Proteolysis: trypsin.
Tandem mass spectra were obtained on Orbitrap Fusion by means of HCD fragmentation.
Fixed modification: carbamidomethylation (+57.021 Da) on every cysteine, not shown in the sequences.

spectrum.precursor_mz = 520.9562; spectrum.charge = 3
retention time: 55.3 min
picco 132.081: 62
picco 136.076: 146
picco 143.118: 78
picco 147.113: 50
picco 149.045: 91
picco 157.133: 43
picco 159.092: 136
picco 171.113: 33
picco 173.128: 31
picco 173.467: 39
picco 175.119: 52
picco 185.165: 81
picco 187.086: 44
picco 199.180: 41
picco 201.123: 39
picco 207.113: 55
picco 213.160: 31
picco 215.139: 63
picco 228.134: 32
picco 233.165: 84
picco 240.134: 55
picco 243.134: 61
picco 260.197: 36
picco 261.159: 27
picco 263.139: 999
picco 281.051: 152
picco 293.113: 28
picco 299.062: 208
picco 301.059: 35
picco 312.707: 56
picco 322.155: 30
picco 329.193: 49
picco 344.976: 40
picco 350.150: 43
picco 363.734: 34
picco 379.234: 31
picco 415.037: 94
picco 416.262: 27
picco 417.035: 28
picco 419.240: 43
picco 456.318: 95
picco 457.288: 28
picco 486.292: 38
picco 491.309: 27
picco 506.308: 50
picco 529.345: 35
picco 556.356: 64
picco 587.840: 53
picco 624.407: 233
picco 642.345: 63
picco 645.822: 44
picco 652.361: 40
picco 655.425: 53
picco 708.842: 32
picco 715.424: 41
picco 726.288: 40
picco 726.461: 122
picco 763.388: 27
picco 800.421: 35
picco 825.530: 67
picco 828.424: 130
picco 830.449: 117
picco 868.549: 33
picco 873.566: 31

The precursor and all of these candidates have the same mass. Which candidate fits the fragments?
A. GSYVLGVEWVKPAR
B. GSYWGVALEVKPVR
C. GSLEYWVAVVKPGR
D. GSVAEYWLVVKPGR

C
Matched b and y ion counts: 1 for A, 1 for B, 11 for C and 5 for D.

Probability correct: 0.99
Fragment annotation:
- 136.076: immonium Y
- 159.092: immonium W
- 175.119: y1
- 240.134: b3-18
- 329.193: y3
- 363.734: y7^2
- 457.288: y4
- 506.308: y9^2
- 556.356: y5
- 587.840: y10^2
- 652.361: y11^2
- 655.425: y6
- 726.461: y7
- 825.530: y8